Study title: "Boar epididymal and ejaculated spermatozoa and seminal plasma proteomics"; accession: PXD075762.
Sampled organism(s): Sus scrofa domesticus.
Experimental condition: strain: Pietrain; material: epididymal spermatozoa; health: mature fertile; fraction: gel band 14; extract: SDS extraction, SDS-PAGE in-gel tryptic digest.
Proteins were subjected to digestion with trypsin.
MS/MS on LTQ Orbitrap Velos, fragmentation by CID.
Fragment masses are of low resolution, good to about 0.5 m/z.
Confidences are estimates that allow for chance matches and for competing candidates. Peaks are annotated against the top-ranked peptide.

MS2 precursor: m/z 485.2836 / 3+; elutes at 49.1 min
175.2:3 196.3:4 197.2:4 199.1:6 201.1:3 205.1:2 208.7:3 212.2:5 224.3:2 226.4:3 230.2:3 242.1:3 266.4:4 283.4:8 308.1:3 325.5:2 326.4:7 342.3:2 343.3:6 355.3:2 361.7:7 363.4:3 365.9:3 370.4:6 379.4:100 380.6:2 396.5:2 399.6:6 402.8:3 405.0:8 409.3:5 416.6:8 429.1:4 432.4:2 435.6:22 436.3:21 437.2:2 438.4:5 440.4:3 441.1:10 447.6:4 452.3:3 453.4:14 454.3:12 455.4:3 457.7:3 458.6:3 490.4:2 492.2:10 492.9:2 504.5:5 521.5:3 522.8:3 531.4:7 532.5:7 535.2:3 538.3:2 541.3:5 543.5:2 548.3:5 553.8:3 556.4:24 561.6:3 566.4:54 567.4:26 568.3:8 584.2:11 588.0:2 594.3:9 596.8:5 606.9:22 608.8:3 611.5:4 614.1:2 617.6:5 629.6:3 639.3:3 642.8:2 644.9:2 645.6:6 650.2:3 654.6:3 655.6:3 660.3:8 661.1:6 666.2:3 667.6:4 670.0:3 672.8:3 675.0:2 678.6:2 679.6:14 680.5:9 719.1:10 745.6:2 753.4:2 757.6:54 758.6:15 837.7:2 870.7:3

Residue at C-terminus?
Lysine [K].

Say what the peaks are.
{"y4": 531.4, "y5 +E": 660.3, "y6 +P": 757.6, "y6^2": 379.4, "y7^2 +L": 435.6, "y8^2 +L": 492.2, "y10^2 +TQ": 606.9, "y10^3": 405.0, "b3 +QLT": 343.3, "b5 +QL": 584.2, "b5-18": 566.4, "b4-18 or b8-18^2": 453.4, "y9^2 or a5": 556.4, "b5-18 M+1": 567.4, "y6 M+1": 758.6}

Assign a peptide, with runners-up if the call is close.
QLTQLLPEDLRK
Confidence in the match: 0.99

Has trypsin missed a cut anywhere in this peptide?
1, located after R11.

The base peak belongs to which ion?
Peak at m/z 379.4, assigned y6^2: the last 6 residues (PEDLRK), charge 2+.

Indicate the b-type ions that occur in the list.
b3 and b5.

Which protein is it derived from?
5'-deoxynucleotidase HDDC2 (A0A4X1TR79), residues 109 to 120; it is shared, with other genes numbering 5.